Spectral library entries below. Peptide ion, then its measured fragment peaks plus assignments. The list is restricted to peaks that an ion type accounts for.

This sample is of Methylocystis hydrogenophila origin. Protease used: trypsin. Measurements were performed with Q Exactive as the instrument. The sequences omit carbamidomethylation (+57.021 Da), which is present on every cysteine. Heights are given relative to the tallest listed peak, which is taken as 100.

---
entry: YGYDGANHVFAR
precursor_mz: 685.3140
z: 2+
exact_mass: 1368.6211
mass: [136.076,871.454,986.483,603.786,393.225,575.276,436.231,743.396,175.119,221.092,493.745,492.295,676.810,193.098,629.348,676.319,1206.563,246.156,110.071,1149.553,814.439,499.179]
rel: [100,37,33,29,25,25,23,23,22,21,17,17,14,14,13,13,11,11,10,8,8,8]
ion: ["Imm-Y","y8+","y9+","y11++","y3+","y10++","y8++","y6+","y1+","b2+","y9++","y4+","parent-NH3++","a2+","y5+","parent-H2O++","y11+","y2+","Imm-H","y10+","y7+","b4+"]
Chance of being right: 0.99